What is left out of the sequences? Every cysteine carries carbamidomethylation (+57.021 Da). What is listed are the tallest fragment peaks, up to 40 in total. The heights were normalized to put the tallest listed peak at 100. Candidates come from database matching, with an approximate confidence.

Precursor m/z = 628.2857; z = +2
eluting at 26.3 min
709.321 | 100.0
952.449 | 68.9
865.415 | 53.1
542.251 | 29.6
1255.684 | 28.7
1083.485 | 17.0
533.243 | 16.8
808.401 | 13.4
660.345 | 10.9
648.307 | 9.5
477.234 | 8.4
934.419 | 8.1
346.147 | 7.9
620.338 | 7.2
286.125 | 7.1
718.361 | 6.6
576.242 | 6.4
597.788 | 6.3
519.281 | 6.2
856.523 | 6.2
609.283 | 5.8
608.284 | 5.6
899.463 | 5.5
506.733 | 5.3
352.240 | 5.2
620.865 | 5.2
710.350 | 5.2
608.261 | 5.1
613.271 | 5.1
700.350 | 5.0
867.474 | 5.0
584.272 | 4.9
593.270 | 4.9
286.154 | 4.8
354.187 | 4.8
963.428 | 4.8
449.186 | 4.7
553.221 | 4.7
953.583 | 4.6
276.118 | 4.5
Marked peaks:
m/z 608.261: y4
m/z 709.321: y5
m/z 808.401: y6
m/z 865.415: y7
m/z 952.449: y8
m/z 1083.485: y9
m/z 542.251: y9^2+
m/z 648.307: b7
m/z 934.419: y8-H2O
m/z 533.243: y9-H2O^2+
m/z 286.125: b3-H2O
Putative peptide: ATMSGVTCCLR
Reliability: firm
Close rivals: none in contention
Mods: only the fixed ones
Elemental formula: C48H86N16O17S3
Error: +3.9 ppm
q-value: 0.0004
Observed mass: 1254.557 Da
Termini: one end was not made by the enzyme
Order taken from the database: A1-T2, C8-R11

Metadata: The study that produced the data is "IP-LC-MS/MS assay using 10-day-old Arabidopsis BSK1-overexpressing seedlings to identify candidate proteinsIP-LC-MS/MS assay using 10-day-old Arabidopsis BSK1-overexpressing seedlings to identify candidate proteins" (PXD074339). The sample material stems from Arabidopsis thaliana. Sample details: material: seedlings; time: 10 days; extract: anti-GFP immunoprecipitation. The proteins had been digested by trypsin. Spectra were recorded on timsTOF Pro using CID fragmentation.